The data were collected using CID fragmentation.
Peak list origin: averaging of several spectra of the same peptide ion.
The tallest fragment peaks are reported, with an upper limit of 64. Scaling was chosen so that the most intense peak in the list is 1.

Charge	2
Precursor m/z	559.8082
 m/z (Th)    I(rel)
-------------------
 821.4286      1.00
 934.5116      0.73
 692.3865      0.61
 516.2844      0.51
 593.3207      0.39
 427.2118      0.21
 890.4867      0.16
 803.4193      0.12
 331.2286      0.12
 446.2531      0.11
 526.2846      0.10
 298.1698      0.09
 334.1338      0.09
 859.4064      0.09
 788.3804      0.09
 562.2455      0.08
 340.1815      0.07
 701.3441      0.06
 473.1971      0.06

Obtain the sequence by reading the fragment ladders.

Precursor m/z 559.8082, charge 2+, neutral mass 1117.602 Da.

Reading the y ions from the C-terminus, with water plus a proton (19.018) as the start:
y 331.2286: +312.2108 = a mass that would fit R + R
y 446.2531: +115.0245 = D
y 593.3207: +147.0676 = F
y 692.3865: +99.0658 = V
y 821.4286: +129.0421 = E
y 934.5116: +113.0830 = L/I
Intact peptide (MH+) less the final y ion: 184.10 = a mass that would fit P + S

b series, read from the N-terminus, beginning at a proton (1.007):
b 298.1698: +297.1625 = a stretch that the mass alone does not identify
b 427.2118: +129.0420 = E
b 526.2846: +99.0728 = V
b 859.4064: +333.1218 = a mass that would fit M(+15.99) + W
Between the last b ion and the whole peptide (MH+ - H2O): 241.19 = a mass that would fit K + L/I

Between the cleavages of b 859.4064 and y 331.2286, by the precursor mass: 71.02 = A

These steps get as far as [184.10 Da]LEVFDA[241.19 Da], leaving the gaps open. L = Leu or Ile.

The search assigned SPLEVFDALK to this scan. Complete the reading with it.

184.10: SP, 184.085 by calculation
241.19: LK, 241.179 by calculation
Calculated mass 1117.602 Da; observed 1117.602 Da.

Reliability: 0.99
Ions assigned:
mz,ion
331.2286,y3
446.2531,y4
593.3207,y5
692.3865,y6
821.4286,y7
934.5116,y8
516.2844,y9++
298.1698,b3
427.2118,b4
526.2846,b5
859.4064,b8
803.4193,y7-H2O
334.1338,FDA internal
340.1815,PLE internal
701.3441,PLEVFD internal